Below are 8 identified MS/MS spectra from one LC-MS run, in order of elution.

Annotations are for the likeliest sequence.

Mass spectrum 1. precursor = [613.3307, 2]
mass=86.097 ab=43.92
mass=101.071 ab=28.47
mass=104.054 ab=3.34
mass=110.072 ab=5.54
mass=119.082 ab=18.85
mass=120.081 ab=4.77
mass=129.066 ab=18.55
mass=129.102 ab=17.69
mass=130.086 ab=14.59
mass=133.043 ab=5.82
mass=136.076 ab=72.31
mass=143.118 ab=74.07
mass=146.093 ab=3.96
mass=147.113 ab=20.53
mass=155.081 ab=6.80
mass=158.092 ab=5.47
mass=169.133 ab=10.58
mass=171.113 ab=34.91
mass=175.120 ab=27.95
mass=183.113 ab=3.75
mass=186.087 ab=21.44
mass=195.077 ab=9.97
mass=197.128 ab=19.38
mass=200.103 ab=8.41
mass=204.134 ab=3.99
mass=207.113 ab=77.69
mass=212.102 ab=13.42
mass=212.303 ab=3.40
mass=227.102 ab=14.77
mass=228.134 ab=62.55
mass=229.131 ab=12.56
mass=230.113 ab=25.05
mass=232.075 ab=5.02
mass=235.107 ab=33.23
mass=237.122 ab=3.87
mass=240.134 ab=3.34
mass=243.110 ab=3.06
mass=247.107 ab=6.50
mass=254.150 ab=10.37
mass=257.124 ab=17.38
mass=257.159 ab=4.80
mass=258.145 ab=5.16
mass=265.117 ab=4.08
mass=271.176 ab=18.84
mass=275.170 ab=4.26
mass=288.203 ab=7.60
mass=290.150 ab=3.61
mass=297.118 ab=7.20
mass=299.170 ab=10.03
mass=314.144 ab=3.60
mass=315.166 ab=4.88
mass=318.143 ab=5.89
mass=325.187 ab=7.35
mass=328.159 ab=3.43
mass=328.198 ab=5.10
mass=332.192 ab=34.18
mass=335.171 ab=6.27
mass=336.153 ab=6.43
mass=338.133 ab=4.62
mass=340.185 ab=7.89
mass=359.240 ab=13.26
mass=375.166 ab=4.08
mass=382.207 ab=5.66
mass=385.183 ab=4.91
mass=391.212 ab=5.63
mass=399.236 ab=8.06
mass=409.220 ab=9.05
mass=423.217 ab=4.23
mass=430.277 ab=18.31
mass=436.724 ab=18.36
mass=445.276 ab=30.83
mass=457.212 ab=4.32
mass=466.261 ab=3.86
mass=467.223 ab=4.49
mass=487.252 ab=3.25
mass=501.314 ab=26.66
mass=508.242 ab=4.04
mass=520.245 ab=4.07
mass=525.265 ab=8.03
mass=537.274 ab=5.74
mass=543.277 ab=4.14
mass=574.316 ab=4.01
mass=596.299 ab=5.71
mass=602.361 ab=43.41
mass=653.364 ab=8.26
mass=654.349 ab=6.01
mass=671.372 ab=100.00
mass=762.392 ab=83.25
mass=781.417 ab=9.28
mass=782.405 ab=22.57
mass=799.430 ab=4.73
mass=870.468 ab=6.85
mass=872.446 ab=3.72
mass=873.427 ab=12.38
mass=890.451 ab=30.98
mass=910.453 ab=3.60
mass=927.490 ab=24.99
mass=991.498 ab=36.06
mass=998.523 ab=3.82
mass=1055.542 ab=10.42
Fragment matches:
86.097: L/I immonium
101.071: Q immonium
129.102: y1-H2O
130.086: y1-NH3
143.118: a2
147.113: y1
171.113: b2
186.087: int GAG
200.103: int AGA
228.134: b3
257.124: int GAQ
257.159: y2-H2O
258.145: y2-NH3
271.176: a4
275.170: y2
299.170: b4
315.166: y3-NH3
328.159: int AGAQ
332.192: y3
340.185: int PEI
391.212: y7-H2O^2
409.220: b6-H2O
445.276: y4
525.265: int PEIGQ
537.274: b7-H2O
574.316: y5
653.364: y6-H2O
654.349: y6-NH3
671.372: y6
781.417: y7-H2O
782.405: y7-NH3
799.430: y7
870.468: y8
910.453: y9-NH3
927.490: y9
998.523: y10
1055.542: y11
Hits:
* GLGAGAQPEIGQK (confident, 99%)
Probably mixed in: AYTQC(cam)TAAALR, charge 2, m/z 613.30; its peaks: y1 175.120, b2 235.107, y2 288.203, b3 336.153, y3 359.240, y4 430.277, y5 501.314, y6 602.361, y7 762.392, y8 890.451, y9 991.498

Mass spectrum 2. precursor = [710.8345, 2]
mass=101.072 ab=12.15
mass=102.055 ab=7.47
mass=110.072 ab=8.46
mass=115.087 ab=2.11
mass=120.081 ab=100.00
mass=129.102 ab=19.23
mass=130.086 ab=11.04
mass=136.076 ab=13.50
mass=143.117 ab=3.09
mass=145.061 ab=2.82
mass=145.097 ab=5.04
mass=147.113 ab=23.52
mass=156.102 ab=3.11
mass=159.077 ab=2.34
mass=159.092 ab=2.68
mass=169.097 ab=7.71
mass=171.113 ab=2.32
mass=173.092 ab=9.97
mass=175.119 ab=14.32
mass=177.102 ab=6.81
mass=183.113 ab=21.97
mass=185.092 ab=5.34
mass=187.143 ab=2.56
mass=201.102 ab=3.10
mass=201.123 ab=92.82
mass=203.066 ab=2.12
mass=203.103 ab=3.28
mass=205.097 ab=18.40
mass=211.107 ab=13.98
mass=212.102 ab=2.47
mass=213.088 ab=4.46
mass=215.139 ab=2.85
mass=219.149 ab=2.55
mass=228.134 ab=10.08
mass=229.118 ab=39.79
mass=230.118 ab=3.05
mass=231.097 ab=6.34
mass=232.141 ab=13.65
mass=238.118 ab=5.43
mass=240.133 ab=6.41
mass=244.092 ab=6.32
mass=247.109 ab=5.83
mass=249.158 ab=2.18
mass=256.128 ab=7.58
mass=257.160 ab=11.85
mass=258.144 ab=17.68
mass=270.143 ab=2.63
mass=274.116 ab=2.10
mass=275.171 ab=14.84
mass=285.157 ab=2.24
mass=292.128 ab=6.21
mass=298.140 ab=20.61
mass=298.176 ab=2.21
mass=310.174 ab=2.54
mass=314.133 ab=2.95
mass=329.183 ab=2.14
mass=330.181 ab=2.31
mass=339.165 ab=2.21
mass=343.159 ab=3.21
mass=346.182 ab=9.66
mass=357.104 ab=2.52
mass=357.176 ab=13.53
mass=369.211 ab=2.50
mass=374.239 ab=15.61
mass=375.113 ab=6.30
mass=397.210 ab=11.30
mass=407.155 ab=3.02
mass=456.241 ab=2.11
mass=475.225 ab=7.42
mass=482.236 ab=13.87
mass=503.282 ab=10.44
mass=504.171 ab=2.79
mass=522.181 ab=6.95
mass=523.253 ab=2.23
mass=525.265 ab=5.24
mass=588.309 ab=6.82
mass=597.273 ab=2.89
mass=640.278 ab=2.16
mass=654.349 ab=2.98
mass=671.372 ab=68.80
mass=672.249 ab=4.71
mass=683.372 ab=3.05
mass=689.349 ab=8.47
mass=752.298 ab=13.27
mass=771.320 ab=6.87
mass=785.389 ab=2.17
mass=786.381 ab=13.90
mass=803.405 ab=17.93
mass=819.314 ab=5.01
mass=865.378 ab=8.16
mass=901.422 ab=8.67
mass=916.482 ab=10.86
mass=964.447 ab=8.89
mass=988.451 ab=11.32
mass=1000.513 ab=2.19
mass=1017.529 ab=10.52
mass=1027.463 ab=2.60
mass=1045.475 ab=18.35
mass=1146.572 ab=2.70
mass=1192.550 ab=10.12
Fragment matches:
101.072: Q immonium
102.055: a1
120.081: F immonium
129.102: y1-H2O
130.086: y1-NH3
145.061: int GS
147.113: y1
169.097: int PA
177.102: int FG-CO
185.092: int DP-CO
201.123: a2
203.066: int SD
205.097: int FG
211.107: b2-H2O
213.088: int DP
228.134: int VQ
229.118: b2
257.160: y2-H2O
258.144: y2-NH3
274.116: int FGS-H2O
275.171: y2
292.128: int FGS
298.140: int PAE
339.165: int EVQ-H2O
357.176: int EVQ
374.239: y3
375.113: int GSDD
397.210: int PAEV
407.155: int FGSD
503.282: y4
525.265: int PAEVQ
654.349: y6-NH3
671.372: y6
901.422: y8
988.451: y9
1027.463: y10-H2O
1045.475: y10
1192.550: y11
Hits:
* EVFGSDDPAEVQK (confident, 99%)

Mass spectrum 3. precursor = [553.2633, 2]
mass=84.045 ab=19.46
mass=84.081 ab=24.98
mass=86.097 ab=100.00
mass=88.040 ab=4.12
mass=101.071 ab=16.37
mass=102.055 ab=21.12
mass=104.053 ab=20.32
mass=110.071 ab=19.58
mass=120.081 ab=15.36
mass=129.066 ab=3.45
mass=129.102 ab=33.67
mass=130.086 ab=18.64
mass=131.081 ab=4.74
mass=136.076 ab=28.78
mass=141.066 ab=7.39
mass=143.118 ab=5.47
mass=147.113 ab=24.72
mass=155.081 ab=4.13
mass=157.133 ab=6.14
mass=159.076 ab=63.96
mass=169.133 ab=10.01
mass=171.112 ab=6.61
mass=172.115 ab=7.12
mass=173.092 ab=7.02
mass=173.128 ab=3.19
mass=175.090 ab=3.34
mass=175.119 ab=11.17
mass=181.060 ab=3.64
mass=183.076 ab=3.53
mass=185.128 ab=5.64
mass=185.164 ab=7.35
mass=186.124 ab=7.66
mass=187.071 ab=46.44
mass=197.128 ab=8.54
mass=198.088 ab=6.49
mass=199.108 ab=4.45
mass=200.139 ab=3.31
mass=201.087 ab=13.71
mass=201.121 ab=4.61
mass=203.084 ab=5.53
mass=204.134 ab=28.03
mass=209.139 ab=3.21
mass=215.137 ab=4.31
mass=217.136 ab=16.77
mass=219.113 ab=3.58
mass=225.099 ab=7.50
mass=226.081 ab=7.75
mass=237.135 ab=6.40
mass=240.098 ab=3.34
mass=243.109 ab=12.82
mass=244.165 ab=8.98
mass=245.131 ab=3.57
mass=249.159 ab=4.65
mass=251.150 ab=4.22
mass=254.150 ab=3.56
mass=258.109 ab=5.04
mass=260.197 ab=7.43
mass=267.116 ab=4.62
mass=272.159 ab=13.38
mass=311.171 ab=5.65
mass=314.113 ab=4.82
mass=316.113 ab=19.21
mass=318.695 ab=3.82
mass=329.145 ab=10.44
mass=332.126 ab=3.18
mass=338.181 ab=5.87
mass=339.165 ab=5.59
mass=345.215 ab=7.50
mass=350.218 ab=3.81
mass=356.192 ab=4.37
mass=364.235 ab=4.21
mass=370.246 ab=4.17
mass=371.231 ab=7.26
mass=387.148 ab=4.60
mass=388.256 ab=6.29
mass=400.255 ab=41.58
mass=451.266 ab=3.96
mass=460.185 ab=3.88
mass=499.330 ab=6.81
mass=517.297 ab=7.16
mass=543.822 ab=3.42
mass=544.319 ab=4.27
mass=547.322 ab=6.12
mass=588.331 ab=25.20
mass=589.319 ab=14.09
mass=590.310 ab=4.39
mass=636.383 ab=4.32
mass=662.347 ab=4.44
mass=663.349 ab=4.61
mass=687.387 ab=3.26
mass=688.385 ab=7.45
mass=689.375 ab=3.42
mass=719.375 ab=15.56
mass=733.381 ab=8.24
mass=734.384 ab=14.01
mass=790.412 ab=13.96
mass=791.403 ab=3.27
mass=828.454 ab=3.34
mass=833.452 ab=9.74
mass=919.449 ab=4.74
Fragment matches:
84.045: E-H2O immonium
84.081: K-NH3 immonium
86.097: L/I immonium
88.040: a1
101.071: Q immonium
102.055: E immonium
104.053: M immonium
129.102: y1-H2O
130.086: y1-NH3
147.113: y1
159.076: a2
187.071: b2
260.197: y2
316.113: b3
329.145: int AEQ
332.126: int EAM
370.246: y3-H2O
371.231: y3-NH3
387.148: b4
388.256: y3
460.185: int MAEQ
517.297: y4
588.331: y5
719.375: y6
790.412: y7
919.449: y8
Hits:
* DAEAMAEQLK (confident, 99%)

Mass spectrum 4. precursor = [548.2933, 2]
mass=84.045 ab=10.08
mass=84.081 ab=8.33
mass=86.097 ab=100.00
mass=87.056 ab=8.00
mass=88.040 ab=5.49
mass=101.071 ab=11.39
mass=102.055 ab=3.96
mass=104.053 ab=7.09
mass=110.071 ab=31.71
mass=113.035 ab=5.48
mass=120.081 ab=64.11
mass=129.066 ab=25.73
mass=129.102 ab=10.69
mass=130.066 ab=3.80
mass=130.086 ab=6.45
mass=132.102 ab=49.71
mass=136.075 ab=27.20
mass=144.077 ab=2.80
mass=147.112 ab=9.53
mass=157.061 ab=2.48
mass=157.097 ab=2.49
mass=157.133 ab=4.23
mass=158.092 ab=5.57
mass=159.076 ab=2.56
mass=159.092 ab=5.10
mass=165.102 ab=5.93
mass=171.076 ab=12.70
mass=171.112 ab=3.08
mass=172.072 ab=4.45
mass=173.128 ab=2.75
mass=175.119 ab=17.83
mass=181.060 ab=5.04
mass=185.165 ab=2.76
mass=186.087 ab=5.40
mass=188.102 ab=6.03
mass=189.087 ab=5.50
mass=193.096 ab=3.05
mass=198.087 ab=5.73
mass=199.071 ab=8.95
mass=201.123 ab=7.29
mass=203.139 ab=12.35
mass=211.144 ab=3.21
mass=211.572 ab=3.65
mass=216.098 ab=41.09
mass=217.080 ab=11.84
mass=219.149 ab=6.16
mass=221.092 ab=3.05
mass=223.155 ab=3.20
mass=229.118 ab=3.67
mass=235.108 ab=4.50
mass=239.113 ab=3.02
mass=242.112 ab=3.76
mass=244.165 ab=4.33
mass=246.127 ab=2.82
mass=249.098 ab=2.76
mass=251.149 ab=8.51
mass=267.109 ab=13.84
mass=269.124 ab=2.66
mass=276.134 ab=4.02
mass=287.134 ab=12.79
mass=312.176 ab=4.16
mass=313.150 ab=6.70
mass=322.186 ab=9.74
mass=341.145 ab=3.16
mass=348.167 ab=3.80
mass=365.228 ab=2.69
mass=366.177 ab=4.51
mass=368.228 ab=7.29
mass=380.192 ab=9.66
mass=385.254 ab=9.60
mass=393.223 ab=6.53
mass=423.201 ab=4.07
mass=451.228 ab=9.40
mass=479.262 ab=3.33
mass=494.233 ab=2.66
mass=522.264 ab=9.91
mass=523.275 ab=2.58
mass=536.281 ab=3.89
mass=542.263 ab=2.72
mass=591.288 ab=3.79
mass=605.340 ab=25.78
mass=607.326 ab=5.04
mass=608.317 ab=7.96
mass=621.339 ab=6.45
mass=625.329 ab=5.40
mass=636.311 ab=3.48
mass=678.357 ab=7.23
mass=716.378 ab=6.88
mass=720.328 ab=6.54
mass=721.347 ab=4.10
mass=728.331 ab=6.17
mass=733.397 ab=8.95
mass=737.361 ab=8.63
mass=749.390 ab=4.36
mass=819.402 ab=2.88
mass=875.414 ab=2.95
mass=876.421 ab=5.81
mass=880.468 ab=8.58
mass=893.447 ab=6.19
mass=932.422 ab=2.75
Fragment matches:
84.045: E-H2O immonium
86.097: L/I immonium
87.056: N immonium
102.055: E immonium
110.071: H immonium
132.102: y1
188.102: a2
198.087: b2-H2O
199.071: b2-NH3
203.139: y2
216.098: b2
269.124: b3-H2O
287.134: b3
322.186: int ALH
341.145: b4-NH3
348.167: int HEV-H2O
366.177: int HEV
380.192: int LHE
393.223: int AALH
423.201: int HEVG
451.228: int ALHE
479.262: int LHEV
591.288: b6-NH3
608.317: b6
625.329: y6
720.328: b7-NH3
737.361: b7
819.402: b8-NH3
876.421: b9-NH3
893.447: b9
Hits:
* TNAALHEVGAL (confident, 99%)

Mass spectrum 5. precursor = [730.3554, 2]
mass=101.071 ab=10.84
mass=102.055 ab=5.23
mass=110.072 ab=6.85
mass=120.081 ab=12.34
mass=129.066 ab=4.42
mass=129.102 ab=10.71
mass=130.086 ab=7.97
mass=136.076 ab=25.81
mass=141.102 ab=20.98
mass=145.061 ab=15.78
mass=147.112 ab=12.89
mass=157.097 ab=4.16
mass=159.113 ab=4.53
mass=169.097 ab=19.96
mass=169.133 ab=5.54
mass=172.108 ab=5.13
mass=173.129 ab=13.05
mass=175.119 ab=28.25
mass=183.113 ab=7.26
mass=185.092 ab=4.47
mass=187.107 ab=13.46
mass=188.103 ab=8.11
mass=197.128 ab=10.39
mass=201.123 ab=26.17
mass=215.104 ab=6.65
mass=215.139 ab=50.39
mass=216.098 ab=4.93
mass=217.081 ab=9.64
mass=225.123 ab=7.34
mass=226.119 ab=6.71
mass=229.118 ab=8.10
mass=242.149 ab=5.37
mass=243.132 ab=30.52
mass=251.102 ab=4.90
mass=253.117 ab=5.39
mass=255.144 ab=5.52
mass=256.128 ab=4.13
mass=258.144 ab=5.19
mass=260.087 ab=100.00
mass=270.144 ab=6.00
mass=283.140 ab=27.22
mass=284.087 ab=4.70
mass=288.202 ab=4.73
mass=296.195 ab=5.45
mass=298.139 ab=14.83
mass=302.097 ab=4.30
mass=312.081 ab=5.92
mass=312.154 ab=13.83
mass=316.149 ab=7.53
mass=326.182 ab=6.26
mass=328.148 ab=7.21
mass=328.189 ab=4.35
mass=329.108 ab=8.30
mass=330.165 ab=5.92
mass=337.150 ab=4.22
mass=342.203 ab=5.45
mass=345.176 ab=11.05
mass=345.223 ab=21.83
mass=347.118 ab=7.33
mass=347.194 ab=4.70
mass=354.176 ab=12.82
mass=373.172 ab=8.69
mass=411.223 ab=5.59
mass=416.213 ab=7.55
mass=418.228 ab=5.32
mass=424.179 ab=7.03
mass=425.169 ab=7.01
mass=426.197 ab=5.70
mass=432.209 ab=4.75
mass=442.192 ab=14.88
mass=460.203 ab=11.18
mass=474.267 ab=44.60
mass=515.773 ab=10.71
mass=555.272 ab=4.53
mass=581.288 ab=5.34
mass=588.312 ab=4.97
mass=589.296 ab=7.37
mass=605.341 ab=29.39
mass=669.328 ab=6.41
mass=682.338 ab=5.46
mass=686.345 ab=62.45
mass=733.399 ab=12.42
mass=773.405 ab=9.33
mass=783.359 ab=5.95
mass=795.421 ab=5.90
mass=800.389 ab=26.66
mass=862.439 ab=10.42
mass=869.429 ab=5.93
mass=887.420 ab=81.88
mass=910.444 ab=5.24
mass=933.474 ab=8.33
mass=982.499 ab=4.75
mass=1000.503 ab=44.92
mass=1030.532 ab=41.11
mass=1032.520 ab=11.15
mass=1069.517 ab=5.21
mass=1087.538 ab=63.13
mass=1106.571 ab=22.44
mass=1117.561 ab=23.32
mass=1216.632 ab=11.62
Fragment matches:
102.055: E immonium
145.061: b2
173.129: int LS-CO
175.119: y1
183.113: int LS-H2O
201.123: int LS
229.118: int DL
260.087: b3
284.087: int DEG-H2O
288.202: y2
298.139: int DLS-H2O
302.097: int DEG
316.149: int DLS
345.176: a4
345.223: y3
373.172: b4
432.209: a5
442.192: b5-H2O
460.203: b5
474.267: y4
555.272: b6-H2O
589.296: y5
686.345: y6
783.359: y7-NH3
800.389: y7
887.420: y8
982.499: y9-H2O
1000.503: y9
1069.517: y10-H2O
1087.538: y10
Hits:
* SGDLSLSNPDEGIR (confident, 99%)

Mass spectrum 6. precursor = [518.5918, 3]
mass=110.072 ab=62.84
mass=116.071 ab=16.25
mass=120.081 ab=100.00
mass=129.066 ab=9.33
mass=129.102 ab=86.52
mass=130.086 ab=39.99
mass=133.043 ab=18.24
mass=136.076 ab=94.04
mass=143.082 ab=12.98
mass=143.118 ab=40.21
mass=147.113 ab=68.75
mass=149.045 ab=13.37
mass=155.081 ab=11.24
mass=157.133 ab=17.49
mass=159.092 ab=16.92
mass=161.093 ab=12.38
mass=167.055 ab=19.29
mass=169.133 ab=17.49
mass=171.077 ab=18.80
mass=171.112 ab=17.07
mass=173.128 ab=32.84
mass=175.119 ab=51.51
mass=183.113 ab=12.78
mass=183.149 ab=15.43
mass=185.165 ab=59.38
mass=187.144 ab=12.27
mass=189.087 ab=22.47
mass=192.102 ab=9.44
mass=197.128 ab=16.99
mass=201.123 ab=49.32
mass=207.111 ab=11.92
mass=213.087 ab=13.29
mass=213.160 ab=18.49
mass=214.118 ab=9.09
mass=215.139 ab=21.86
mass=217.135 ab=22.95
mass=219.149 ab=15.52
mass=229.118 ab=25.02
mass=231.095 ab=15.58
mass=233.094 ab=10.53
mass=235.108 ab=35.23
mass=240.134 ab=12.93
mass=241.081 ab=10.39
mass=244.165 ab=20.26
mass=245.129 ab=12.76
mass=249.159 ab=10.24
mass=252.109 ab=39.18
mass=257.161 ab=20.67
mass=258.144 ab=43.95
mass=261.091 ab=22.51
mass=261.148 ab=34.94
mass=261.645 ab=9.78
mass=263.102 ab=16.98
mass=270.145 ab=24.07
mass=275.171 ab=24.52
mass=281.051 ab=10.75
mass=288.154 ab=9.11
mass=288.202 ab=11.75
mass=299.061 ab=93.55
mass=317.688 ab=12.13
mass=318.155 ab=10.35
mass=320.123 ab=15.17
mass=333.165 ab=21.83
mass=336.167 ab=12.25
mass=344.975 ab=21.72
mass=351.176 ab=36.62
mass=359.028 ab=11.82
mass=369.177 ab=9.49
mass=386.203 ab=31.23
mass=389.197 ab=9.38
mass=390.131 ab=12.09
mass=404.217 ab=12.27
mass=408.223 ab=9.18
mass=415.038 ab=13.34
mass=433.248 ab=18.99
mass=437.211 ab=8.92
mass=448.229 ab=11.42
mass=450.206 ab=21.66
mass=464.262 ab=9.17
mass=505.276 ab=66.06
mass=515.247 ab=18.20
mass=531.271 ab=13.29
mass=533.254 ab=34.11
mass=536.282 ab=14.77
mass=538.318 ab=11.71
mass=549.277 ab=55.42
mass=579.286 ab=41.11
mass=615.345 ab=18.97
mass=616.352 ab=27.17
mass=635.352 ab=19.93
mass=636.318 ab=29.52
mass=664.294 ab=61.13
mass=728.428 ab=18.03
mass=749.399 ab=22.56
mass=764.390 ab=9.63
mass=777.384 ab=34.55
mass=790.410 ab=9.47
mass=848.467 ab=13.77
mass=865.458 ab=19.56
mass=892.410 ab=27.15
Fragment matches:
110.072: H immonium
129.102: y1-H2O
130.086: y1-NH3
147.113: y1
171.112: a2
257.161: y2-H2O
258.144: y2-NH3
275.171: y2
318.155: b3-H2O
336.167: b3
351.176: int HNV
386.203: y3-H2O
389.197: b7^2
390.131: int MEE
404.217: y3
448.229: int PHNV
450.206: b4
464.262: int HNVI
515.247: y4-H2O
531.271: b5-H2O
533.254: y4
549.277: b5
664.294: y5
777.384: b7
892.410: y7
Hits:
* TPHNVIDIMEEQK (confident, 99%)

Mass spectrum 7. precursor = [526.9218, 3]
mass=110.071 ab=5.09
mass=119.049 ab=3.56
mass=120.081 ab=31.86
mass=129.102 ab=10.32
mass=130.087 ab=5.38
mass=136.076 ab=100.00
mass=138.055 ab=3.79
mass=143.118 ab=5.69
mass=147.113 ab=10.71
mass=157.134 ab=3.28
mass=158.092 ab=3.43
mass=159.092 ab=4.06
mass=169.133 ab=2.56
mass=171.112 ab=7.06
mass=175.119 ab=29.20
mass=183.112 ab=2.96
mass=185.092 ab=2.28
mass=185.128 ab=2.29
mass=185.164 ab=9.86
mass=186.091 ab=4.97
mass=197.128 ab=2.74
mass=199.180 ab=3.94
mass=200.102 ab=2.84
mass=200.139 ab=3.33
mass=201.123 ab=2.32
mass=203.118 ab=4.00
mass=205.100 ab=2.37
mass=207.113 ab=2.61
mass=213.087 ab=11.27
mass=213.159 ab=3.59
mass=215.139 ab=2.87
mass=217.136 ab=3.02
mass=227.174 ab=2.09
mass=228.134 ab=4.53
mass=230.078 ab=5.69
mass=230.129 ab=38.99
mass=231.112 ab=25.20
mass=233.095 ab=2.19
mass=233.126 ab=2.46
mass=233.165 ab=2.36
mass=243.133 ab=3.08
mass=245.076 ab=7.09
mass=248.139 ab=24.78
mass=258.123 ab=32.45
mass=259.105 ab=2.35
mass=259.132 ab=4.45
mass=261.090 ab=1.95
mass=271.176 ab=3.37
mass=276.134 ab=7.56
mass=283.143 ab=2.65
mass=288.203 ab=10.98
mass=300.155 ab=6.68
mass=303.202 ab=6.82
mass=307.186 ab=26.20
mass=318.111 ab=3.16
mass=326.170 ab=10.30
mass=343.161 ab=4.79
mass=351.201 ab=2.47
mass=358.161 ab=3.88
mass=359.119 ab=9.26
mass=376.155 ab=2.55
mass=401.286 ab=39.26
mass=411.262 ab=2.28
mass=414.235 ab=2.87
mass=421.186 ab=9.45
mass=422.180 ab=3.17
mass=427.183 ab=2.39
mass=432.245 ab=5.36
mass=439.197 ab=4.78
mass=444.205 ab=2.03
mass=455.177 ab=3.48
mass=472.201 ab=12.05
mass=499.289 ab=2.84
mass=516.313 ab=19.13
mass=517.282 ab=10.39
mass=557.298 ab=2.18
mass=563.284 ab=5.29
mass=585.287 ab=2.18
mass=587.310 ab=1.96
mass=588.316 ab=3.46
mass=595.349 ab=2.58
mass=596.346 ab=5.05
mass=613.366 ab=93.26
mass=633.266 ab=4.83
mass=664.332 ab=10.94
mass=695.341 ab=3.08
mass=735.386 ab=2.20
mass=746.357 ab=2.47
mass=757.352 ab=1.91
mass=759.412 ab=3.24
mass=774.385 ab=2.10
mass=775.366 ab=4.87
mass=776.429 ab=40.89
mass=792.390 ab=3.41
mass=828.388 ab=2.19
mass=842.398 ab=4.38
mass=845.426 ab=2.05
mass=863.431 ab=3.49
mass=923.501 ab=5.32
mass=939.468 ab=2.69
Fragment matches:
129.102: y1-H2O
130.087: y1-NH3
147.113: y1
200.139: a2
228.134: b2
303.202: y3
343.161: b3
414.235: y4-H2O
432.245: y4
444.205: a4
455.177: b4-NH3
472.201: b4
563.284: y5
585.287: b5
664.332: y6
774.385: y7-H2O
775.366: y7-NH3
792.390: y7
863.431: y8
Hits:
* INDEIMAQTMEGVK (probable, 90%)

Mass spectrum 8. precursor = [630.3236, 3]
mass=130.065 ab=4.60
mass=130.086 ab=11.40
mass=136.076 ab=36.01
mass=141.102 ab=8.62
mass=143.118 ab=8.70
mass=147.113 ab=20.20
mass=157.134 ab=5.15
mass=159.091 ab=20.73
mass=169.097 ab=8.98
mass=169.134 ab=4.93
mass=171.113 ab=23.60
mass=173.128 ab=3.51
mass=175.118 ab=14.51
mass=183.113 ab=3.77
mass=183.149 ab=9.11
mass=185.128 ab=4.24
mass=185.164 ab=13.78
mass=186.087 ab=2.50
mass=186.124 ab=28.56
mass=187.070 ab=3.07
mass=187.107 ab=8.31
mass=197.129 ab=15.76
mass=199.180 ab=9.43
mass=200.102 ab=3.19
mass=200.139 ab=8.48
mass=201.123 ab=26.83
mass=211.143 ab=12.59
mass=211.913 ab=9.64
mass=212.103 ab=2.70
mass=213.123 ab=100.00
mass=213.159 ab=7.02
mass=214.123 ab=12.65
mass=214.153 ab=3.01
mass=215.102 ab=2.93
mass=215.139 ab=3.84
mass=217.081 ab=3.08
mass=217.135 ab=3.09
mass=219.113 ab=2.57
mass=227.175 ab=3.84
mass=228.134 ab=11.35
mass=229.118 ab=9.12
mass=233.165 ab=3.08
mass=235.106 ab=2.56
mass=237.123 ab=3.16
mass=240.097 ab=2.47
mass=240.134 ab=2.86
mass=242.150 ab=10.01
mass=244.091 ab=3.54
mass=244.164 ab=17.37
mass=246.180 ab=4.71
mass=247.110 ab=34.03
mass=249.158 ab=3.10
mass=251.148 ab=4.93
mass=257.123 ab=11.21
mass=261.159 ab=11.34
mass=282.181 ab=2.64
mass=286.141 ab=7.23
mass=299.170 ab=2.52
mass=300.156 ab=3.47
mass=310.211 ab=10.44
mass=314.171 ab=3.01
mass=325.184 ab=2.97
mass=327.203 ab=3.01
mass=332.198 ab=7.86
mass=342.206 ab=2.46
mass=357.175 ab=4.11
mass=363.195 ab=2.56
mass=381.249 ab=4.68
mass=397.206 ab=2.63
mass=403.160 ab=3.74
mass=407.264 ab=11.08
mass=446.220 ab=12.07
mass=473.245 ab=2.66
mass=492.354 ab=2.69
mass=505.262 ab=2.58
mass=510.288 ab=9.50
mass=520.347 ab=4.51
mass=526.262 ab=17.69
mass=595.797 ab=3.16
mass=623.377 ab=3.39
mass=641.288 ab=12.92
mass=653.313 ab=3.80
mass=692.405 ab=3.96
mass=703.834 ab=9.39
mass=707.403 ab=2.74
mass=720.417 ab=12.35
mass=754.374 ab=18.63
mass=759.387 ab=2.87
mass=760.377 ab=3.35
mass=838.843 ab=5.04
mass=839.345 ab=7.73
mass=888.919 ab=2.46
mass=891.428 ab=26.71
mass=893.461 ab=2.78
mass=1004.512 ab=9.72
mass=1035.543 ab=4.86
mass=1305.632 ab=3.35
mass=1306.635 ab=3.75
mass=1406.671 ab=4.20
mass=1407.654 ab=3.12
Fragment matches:
136.076: Y immonium
143.118: a2
159.091: W immonium
171.113: b2
175.118: y1
214.153: a3
242.150: b3
257.123: int GAQ
363.195: y3
403.160: int TDW
446.220: y7^2
526.262: y4
595.797: y9^2
641.288: y5
653.313: y10^2
703.834: y11^2
754.374: y6
760.377: y12^2
891.428: y7
1004.512: y8
1305.632: y10
1306.635: y10 iso1
1406.671: y11
Hits:
* IGAQITDWLHLDYSTR (confident, 99%)

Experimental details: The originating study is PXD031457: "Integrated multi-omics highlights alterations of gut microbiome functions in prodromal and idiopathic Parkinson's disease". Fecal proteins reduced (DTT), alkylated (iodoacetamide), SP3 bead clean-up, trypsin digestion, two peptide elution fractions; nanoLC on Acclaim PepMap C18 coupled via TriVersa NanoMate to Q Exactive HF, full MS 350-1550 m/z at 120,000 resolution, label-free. Sample details: organism: human gut metagenome; material: feces. Enzyme: trypsin. MS used: Q Exactive HF.